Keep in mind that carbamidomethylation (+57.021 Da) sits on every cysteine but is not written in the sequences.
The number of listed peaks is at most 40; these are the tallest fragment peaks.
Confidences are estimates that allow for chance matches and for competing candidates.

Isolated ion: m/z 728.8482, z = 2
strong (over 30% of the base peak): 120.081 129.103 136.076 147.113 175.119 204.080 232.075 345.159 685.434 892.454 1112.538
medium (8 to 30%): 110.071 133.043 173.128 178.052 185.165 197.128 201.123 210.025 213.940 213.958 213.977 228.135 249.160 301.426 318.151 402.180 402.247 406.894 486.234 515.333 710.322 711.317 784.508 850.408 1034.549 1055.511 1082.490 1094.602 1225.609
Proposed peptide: CALGYYGSPLAER (prob. 99%)
Molecular formula: C64H97N17O20S
Share of listed intensity explained: 44%
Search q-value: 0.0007
From protein: Laminin subunit alpha-3 (lama3, A0A8M9Q7C5)
Organism: Danio rerio
Precursor neutral mass: 1455.682 Da
Order not fixed by the main ion series: C1-A2, Y6-L10, A11-E12
Labelled peaks: 175.119 = y1, 892.454 = y8, 1055.511 = y9, 1112.538 = y10, 232.075 = b2, 345.159 = b3, 402.180 = b4, 1082.490 = b10, 133.043 = a1, 204.080 = a2, 136.076 = imm. Y

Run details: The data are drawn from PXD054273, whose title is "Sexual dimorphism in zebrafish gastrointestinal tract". The sample derives from Danio rerio. Recorded for this sample: material: gastrointestinal tract. Peptides were generated by digestion with trypsin. Instrument: Q Exactive HF; fragmentation: HCD.